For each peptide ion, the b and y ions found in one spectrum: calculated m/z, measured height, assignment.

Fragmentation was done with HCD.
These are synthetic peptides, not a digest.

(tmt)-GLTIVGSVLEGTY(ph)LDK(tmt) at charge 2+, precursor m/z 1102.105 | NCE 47
287.192 <53> (b1)
376.276 <51> (y1)
400.276 <60> (b2)
491.303 <11> (y2)
501.323 <100> (b3)
604.387 <5> (y3)
614.407 <39> (b4)
713.476 <15> (b5)
770.497 <13> (b6)
847.416 <2> (y4)
857.529 <11> (b7)
956.598 <3> (b8)
1005.486 <2> (y6)
1069.682 <2> (b9)

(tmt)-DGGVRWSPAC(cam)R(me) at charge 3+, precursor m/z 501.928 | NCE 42
189.135 <87> (y1)
259.131 <21> (y4^2)
302.647 <2> (y5^2)
345.197 <35> (b1)
349.165 <11> (y2)
357.708 <40> (b5^2)
402.219 <13> (b2)
420.202 <23> (y3)
450.748 <4> (b6^2)
459.240 <79> (b3)
473.737 <2> (y7^2)
494.264 <32> (b7^2)
517.255 <100> (y4)
523.272 <3> (y8^2)
542.790 <6> (b8^2)
551.782 <3> (y9^2)
558.308 <37> (b4)
578.309 <22> (b9^2)
580.293 <78> (y10^2)
604.287 <58> (y5)
658.324 <7> (b10^2)
790.366 <42> (y6)

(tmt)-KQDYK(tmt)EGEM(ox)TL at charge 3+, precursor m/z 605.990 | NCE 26
132.102 <4> (y1)
233.150 <27> (y2)
243.666 <2> (b2^2)
301.179 <2> (b3^2)
380.185 <11> (y3)
486.324 <8> (b2)
561.340 <100> (b5^2)
566.249 <4> (y5)
601.351 <20> (b3)
608.310 <2> (y8^2)
625.861 <60> (b6^2)
654.372 <21> (b7^2)
695.292 <9> (y6)
718.893 <77> (b8^2)
764.414 <2> (b4)
792.411 <52> (b9^2)
842.934 <11> (b10^2)
1052.550 <3> (y7)

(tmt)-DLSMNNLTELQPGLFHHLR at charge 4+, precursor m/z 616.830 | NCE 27
175.119 <4> (y1)
458.281 <4> (b2)
488.777 <39> (y8^2)
545.313 <21> (b3)
552.807 <4> (y9^2)
562.321 <4> (y4)
609.349 <18> (y10^2)
673.870 <26> (y11^2)
676.354 <20> (b4)
709.389 <4> (y5)
724.394 <100> (y12^2)
780.936 <9> (y13^2)
790.397 <24> (b5)
837.957 <8> (y14^2)
904.440 <35> (b6)
976.548 <34> (y8)
1017.524 <4> (b7)

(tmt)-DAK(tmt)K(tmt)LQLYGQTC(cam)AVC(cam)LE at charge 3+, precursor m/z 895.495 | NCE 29
148.060 <12> (y1)
261.145 <31> (y2)
345.197 <12> (b1)
421.175 <42> (y3)
520.244 <6> (y4)
565.879 <2> (b4^2)
622.421 <5> (b5^2)
686.450 <15> (b6^2)
742.992 <18> (b7^2)
824.524 <25> (b8^2)
853.034 <9> (b9^2)
917.064 <31> (b10^2)
967.588 <22> (b11^2)
1047.603 <32> (b12^2)
1083.121 <100> (b13^2)
1132.656 <85> (b14^2)
1212.671 <20> (b15^2)

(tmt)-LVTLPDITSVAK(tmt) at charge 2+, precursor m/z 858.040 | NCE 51
343.254 <100> (b1)
376.276 <14> (y1)
442.323 <48> (b2)
447.313 <11> (y2)
543.370 <22> (b3)
546.381 <3> (y3)
633.413 <3> (y4)
656.454 <3> (b4)
734.461 <1> (y5)
868.534 <3> (b6)

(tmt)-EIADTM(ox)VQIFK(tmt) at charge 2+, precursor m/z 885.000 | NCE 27
359.213 <48> (b1)
376.276 <57> (y1)
472.297 <47> (b2)
523.344 <59> (y2)
543.334 <31> (b3)
636.428 <25> (y3)
658.361 <100> (b4)
759.409 <20> (b5)
764.487 <26> (y4)
863.555 <15> (y5)
906.444 <17> (b6)
1005.512 <17> (b7)
1010.591 <5> (y6)
1111.638 <31> (y7)
1133.571 <13> (b8)
1226.665 <12> (y8)
1246.655 <16> (b9)
1297.702 <14> (y9)
1393.724 <10> (b10)
1410.786 <7> (y10)

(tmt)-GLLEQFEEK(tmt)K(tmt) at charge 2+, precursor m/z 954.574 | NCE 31
287.192 <30> (b1)
376.276 <62> (y1)
400.276 <71> (b2)
513.360 <74> (b3)
569.847 <8> (y5^2)
633.877 <39> (y6^2)
642.402 <100> (b4)
698.398 <17> (y7^2)
733.534 <71> (y2)
754.940 <22> (y8^2)
766.940 <48> (b9^2)
770.461 <62> (b5)
811.482 <18> (y9^2)
862.576 <63> (y3)
917.529 <37> (b6)
991.619 <47> (y4)
1046.572 <58> (b7)
1138.687 <70> (y5)
1175.615 <59> (b8)
1266.746 <69> (y6)
1395.788 <66> (y7)
1508.872 <34> (y8)
1532.872 <26> (b9)
1621.957 <10> (y9)

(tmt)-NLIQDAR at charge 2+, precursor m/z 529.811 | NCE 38
175.119 <11> (y1)
246.156 <100> (y2)
344.213 <9> (b1)
457.297 <13> (b2)
570.381 <9> (b3)
602.326 <1> (y5)
698.440 <3> (b4)
715.410 <1> (y6)
813.467 <21> (b5)
884.504 <1> (b6)

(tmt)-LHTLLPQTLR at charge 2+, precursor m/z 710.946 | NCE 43
175.119 <86> (y1)
288.203 <13> (y2)
343.254 <100> (b1)
389.251 <8> (y3)
404.268 <7> (b5^2)
480.313 <53> (b2)
517.309 <5> (y4)
581.361 <62> (b3)
614.362 <66> (y5)
694.445 <64> (b4)
727.446 <23> (y6)
807.529 <44> (b5)
840.530 <33> (y7)
941.578 <56> (y8)
1078.637 <53> (y9)

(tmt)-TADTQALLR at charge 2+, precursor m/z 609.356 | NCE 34
175.119 <100> (y1)
288.203 <7> (y2)
331.218 <21> (b1)
401.287 <4> (y3)
402.255 <10> (b2)
472.324 <5> (y4)
517.282 <82> (b3)
618.330 <11> (b4)
701.430 <66> (y6)
746.388 <19> (b5)
816.457 <7> (y7)
817.425 <41> (b6)
887.495 <13> (y8)
930.509 <23> (b7)
1043.593 <11> (b8)

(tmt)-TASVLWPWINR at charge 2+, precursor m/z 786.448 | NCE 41
175.119 <49> (y1)
289.162 <16> (y2)
331.218 <61> (b1)
402.255 <31> (b2)
489.287 <65> (b3)
588.355 <82> (b4)
685.378 <44> (y5)
701.440 <100> (b5)
871.457 <15> (y6)
887.519 <31> (b6)
984.541 <17> (y7)
1083.610 <8> (y8)
1170.651 <12> (b8)
1241.679 <15> (y10)
1397.778 <6> (b10)